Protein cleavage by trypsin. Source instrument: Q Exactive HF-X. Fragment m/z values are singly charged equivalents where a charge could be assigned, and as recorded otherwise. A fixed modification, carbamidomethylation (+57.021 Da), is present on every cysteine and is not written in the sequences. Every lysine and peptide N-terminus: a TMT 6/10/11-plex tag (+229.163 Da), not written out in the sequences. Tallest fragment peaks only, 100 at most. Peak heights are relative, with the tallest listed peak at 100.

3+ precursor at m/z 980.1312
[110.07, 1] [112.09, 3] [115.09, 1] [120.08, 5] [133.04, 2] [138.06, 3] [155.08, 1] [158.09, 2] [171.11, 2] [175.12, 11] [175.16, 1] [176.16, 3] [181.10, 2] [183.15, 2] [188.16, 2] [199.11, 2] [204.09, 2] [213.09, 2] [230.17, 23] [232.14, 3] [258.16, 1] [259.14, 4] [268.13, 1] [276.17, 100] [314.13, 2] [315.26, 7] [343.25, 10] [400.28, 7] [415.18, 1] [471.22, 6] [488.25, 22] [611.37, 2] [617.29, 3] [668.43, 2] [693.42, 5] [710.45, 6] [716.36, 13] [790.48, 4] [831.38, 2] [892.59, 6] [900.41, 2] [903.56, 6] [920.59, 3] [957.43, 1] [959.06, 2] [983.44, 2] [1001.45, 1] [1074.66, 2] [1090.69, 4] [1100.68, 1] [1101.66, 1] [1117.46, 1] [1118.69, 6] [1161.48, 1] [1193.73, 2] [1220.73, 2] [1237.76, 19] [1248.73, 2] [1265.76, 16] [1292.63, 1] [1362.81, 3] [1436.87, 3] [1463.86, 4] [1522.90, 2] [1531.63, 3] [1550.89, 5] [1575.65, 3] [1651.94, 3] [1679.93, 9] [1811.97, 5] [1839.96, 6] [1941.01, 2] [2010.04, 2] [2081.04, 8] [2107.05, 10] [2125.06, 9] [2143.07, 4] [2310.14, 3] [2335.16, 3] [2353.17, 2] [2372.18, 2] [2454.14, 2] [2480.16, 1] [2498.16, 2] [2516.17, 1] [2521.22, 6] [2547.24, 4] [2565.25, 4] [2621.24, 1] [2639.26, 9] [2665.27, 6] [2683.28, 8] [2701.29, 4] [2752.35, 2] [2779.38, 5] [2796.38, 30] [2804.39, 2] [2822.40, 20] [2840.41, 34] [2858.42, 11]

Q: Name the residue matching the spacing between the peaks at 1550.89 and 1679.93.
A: Here the gap is 129.04, a match for glutamate (E) with its residue mass of 129.04.

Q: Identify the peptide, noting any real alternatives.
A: LGPGRPLPTFPTSECTS(+79.97)DVEPDTR
Estimated confidence: probable
Next best: nothing close

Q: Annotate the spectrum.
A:
175.12,y1
276.17,y2
488.25,y4
617.29,y5
716.36,y6
831.38,y7
343.25,b1
400.28,b2
710.45,b5
920.59,b7
1118.69,b9
1265.76,b10
1362.81,b11
1463.86,b12
1550.89,b13
1679.93,b14
1839.96,b15
1941.01,b16
158.09,y1-NH3
258.16,y2-H2O
259.14,y2-NH3
471.22,y4-NH3
900.41,y8-H3PO4
1001.45,y9-H3PO4
1161.48,y10-H3PO4
1575.65,y14-H3PO4
2498.16,y23-H3PO4
693.42,b5-NH3
790.48,b6-NH3
903.56,b7-NH3
1100.68,b9-H2O
1101.66,b9-NH3
1248.73,b10-NH3
2010.04,b17-H3PO4
2125.06,b18-H3PO4
2353.17,b20-H3PO4
2565.25,b22-H3PO4
315.26,a1
892.59,a7
1090.69,a9
1237.76,a10
1522.90,a13
1651.94,a14
1811.97,a15
155.08,int. GP
171.11,int. PT-CO
181.10,int. PT-H2O
199.11,int. PT
213.09,int. PD
314.13,int. PDT
415.18,int. PTSE
112.09,imm. R-NH3
120.08,imm. F
133.04,imm. C(cam)
230.17,whole tag

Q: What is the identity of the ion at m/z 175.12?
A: The peak at m/z 175.12 comes from y1, that is, the last residue (R), charge 1+.

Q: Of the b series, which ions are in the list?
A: b1, b2, b5, b7, b9, b10, b11, b12, b13, b14, b15 and b16.